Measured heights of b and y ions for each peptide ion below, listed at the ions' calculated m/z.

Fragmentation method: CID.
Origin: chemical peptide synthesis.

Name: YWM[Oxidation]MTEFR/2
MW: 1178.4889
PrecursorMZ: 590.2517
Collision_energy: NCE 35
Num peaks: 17
175.12 1 y1
276.64 1 y4²⁺
322.19 38 y2
342.16 1 y5²⁺
350.15 35 b2
415.68 3 y6²⁺
451.23 11 y3
497.19 21 b3
508.72 18 y7²⁺
552.28 21 y4
628.23 5 b4
683.32 45 y5
729.27 5 b5
830.35 100 y6
858.32 6 b6
1005.38 2 b7
1016.43 3 y7

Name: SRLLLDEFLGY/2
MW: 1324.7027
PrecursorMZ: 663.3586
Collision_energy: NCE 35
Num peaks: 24
239.10 42 y2
244.14 3 b2
292.20 1 b5²⁺
349.71 1 b6²⁺
352.19 16 y3
357.22 2 b3
414.23 1 b7²⁺
470.31 18 b4
487.77 21 b8²⁺
499.26 17 y4
544.31 40 b9²⁺
572.82 64 b10²⁺
583.39 36 b5
619.84 1 y10²⁺
628.30 13 y5
698.42 18 b6
743.32 17 y6
827.46 21 b7
856.41 13 y7
969.49 2 y8
974.53 53 b8
1082.58 4 y9
1087.61 100 b9
1144.64 40 b10

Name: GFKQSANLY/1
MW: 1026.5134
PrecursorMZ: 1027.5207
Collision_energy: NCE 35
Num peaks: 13
295.17 1 y2
333.19 3 b3
409.21 1 y3
461.25 18 b4
480.25 2 y4
548.28 7 b5
567.28 1 y5
619.32 24 b6
695.34 10 y6
733.36 21 b7
823.43 29 y7
846.45 100 b8
970.50 1 y8

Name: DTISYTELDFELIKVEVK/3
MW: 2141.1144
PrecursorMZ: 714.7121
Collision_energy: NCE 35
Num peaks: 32
217.08 2 b2
246.18 1 y2
301.70 1 y5²⁺
330.17 2 b3
358.24 1 y6²⁺
375.22 1 y3
417.20 3 b4
474.29 1 y4
479.30 1 y8²⁺
580.26 6 b5
602.39 3 y5
610.35 3 y10²⁺
666.89 3 y11²⁺
681.31 2 b6
715.47 1 y6
731.41 6 y12²⁺
781.94 27 y13²⁺
863.47 29 y14²⁺
884.46 1 b15²⁺
906.99 100 y15²⁺
923.44 1 b8
957.60 1 y8
963.53 49 y16²⁺
998.51 1 b17²⁺
1014.05 1 y17²⁺
1038.46 1 b9
1104.67 1 y9
1185.53 1 b10
1219.69 1 y10
1332.78 1 y11
1540.74 1 b13
1668.84 1 b14

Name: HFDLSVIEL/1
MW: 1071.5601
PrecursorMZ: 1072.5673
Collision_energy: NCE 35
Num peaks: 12
374.23 1 y3
400.16 8 b3
473.30 1 y4
513.25 16 b4
560.33 1 y5
600.28 10 b5
673.41 3 y6
699.35 52 b6
788.44 1 y7
812.43 97 b7
935.51 1 y8
941.47 100 b8

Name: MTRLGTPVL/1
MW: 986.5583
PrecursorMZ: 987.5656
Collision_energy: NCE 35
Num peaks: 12
328.22 13 y3
389.20 28 b3
429.27 11 y4
486.29 5 y5
502.28 8 b4
559.30 5 b5
599.38 21 y6
660.35 16 b6
755.48 19 y7
757.40 8 b7
856.47 100 b8
856.53 100 y8

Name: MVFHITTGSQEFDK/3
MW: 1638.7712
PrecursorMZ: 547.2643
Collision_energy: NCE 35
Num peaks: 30
205.11 2 y3²⁺
231.12 12 b2
258.13 2 b4²⁺
262.14 5 y2
314.67 5 b5²⁺
333.66 2 y5²⁺
365.19 9 b6²⁺
377.17 4 y6²⁺
378.18 6 b3
409.21 5 y3
415.72 9 b7²⁺
456.21 13 y8²⁺
506.73 8 y9²⁺
515.24 52 b4
563.27 2 y10²⁺
616.29 9 b11²⁺
628.33 100 b5
631.80 4 y11²⁺
666.31 27 y5
729.38 26 b6
747.34 8 b13²⁺
753.34 10 y6
754.87 17 y13²⁺
810.36 8 y7
830.42 2 b7
887.44 2 b8
911.41 5 y8
974.48 1 b9
1012.46 2 y9
1125.54 1 y10

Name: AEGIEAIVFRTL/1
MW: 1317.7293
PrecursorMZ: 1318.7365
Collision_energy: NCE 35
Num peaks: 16
389.25 1 y3
500.24 1 b5
536.32 2 y4
571.27 3 b6
635.39 4 y5
684.36 4 b7
748.47 3 y6
783.42 4 b8
819.51 45 y7
930.49 2 b9
948.55 1 y8
1061.64 2 y9
1086.59 24 b10
1118.66 100 y10
1187.64 25 b11
1247.70 3 y11

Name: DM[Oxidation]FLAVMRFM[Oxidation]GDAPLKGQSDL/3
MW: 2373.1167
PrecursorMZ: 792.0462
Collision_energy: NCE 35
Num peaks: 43
247.13 2 y2
263.07 7 b2
324.17 1 y6²⁺
334.16 2 y3
380.71 2 y7²⁺
410.14 20 b3
429.24 10 y8²⁺
490.74 5 b8²⁺
519.24 3 y5
522.27 3 y10²⁺
523.22 15 b4
550.78 5 y11²⁺
564.27 7 b9²⁺
594.26 19 b5
624.30 10 y12²⁺
637.79 7 b10²⁺
647.34 12 y6
666.30 5 b11²⁺
693.33 25 b6
697.83 14 y13²⁺
760.42 26 y7
775.89 36 y14²⁺
824.37 9 b7
841.41 62 y15²⁺
857.47 38 y8
864.40 12 b15²⁺
890.94 51 y16²⁺
926.46 100 y17²⁺
928.45 27 b16²⁺
928.51 27 y9
980.47 13 b8
983.00 29 y18²⁺
1020.99 11 b18²⁺
1043.54 5 y10
1100.56 12 y11
1122.02 6 b20²⁺
1127.54 9 b9
1247.59 1 y12
1274.57 2 b10
1331.59 2 b11
1394.66 2 y13
1446.62 2 b12
1517.66 1 b13

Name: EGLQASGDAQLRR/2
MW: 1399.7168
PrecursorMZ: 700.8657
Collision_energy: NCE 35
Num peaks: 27
300.16 2 b3
331.22 4 y2
408.23 1 y7²⁺
428.21 3 b4
444.30 2 y3
451.74 4 y8²⁺
487.26 17 y9²⁺
499.25 5 b5
551.29 7 y10²⁺
572.36 4 y4
586.28 6 b6
607.83 11 y11²⁺
636.34 100 y12²⁺
643.30 94 b7
643.40 94 y5
758.33 25 b8
758.43 25 y6
815.45 2 y7
829.37 1 b9
902.48 5 y8
957.43 5 b10
973.52 4 y9
1070.51 1 b11
1101.58 1 y10
1214.66 1 y11
1226.61 22 b12
1271.68 1 y12

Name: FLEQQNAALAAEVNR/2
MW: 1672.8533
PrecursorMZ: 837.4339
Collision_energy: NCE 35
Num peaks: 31
261.16 2 b2
289.16 8 y2
388.23 23 y3
390.20 5 b3
422.24 1 y8²⁺
517.27 58 y4
518.26 14 b4
578.81 1 y11²⁺
588.31 71 y5
642.84 9 y12²⁺
646.32 13 b5
659.35 100 y6
707.36 17 y13²⁺
760.36 8 b6
763.90 4 y14²⁺
772.43 63 y7
831.40 1 b7
843.47 38 y8
902.44 19 b8
914.51 27 y9
1015.52 37 b9
1028.55 37 y10
1086.56 35 b10
1156.61 27 y11
1157.59 37 b11
1284.67 12 y12
1286.64 17 b12
1385.71 11 b13
1413.71 5 y13
1499.75 4 b14
1526.79 1 y14

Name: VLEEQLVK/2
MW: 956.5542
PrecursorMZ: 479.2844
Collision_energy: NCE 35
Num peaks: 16
147.11 3 y1
213.16 26 b2
244.17 1 y4²⁺
246.18 4 y2
342.20 4 b3
359.27 2 y3
373.21 1 y6²⁺
429.75 5 y7²⁺
471.24 2 b4
487.32 2 y4
599.30 2 b5
616.37 14 y5
712.39 5 b6
745.41 100 y6
811.46 12 b7
858.49 8 y7

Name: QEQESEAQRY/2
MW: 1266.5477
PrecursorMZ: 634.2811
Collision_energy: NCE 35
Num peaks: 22
182.08 4 y1
258.11 27 b2
338.18 76 y2
377.18 1 y6²⁺
386.17 5 b3
441.70 1 y7²⁺
466.24 61 y3
505.73 16 y8²⁺
515.21 9 b4
537.28 100 y4
543.74 68 b9²⁺
570.25 1 y9²⁺
602.24 6 b5
666.32 46 y5
731.28 5 b6
753.35 90 y6
802.32 6 b7
882.40 45 y7
930.38 10 b8
1010.45 34 y8
1086.48 1 b9
1139.50 2 y9